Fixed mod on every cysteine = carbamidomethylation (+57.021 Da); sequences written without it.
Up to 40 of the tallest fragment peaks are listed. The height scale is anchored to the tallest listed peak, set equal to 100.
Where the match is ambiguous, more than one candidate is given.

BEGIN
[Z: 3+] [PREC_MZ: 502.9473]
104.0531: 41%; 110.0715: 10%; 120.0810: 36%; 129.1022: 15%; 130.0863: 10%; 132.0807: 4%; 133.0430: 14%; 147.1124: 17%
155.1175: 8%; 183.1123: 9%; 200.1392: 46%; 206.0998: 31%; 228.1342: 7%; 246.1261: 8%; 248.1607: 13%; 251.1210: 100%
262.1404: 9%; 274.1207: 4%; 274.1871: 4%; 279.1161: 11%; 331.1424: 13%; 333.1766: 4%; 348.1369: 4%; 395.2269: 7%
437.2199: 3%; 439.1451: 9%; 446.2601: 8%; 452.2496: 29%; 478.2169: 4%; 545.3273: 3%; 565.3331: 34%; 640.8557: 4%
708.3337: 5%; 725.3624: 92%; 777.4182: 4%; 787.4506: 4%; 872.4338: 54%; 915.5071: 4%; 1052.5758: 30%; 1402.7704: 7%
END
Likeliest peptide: NINIHQLEVLADK
Confidence: 99%
PTMs: none | Formula: C66H111N19O21 | Calculated mass: 1505.8202 Da | Precursor mass error: -0.1 ppm | Explained intensity: 23% | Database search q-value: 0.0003 | Protein match: Vitellogenin (NEMVEDRAFT_v1g205229, A7S177) | Observed mass: 1505.820 Da | Stretches of unproven order: N1-I2, N3-I4, L7-E8
Fragment matches:
y1: 147.1124
y2: 262.1404
y3: 333.1766
y4: 446.2601
y5: 545.3273
y7: 787.4506
y8: 915.5071
y9: 1052.5758
b2: 228.1342
y1-H2O: 129.1022
y1-NH3: 130.0863
a2: 200.1392
imm H: 110.0715

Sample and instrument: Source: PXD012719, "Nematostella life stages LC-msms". organism=Nematostella vectensis. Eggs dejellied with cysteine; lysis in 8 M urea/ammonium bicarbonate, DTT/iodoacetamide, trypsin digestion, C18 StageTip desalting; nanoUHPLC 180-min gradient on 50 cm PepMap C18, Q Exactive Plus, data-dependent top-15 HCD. Digestion of the proteins employed trypsin. Charge deconvolution was applied to those fragments whose charge was readable.